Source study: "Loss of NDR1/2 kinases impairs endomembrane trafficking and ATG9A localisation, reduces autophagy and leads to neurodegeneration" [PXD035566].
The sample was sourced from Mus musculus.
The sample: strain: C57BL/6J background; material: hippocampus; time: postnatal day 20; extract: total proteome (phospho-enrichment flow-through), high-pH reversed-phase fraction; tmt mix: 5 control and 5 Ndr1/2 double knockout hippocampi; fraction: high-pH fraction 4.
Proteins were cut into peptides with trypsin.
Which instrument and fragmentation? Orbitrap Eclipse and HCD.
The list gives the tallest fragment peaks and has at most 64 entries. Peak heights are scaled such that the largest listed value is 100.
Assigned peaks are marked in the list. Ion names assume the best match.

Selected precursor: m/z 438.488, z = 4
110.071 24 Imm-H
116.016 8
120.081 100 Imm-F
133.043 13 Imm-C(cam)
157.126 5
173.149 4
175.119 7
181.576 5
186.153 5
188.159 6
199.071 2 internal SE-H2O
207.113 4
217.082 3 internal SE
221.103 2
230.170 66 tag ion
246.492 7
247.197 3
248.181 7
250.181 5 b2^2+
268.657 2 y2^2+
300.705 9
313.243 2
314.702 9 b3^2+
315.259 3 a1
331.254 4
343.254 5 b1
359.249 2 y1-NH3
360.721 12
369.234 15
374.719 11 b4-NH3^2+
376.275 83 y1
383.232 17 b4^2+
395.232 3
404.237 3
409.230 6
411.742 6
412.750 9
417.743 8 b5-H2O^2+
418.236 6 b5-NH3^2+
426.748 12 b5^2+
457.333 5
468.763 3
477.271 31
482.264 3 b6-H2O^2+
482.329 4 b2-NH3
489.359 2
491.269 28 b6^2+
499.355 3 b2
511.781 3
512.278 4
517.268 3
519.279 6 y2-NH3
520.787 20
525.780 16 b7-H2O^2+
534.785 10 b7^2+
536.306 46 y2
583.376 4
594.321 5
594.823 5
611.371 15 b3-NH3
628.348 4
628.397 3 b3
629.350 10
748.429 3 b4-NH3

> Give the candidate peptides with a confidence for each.
1) (+229.16)-LREHSESFC(+57.02)K(+229.16) [0.99]

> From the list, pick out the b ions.
b1, b2, b3, b4, b5, b6 and b7.

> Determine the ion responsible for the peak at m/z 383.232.
m/z 383.232 is due to b4^2+, that is, the first 4 residues (LREH), charge 2+.

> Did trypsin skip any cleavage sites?
1 altogether: after R2.

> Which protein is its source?
Serine/threonine-protein kinase MRCK beta (Cdc42bpb, Q7TT50), residues 646 to 655.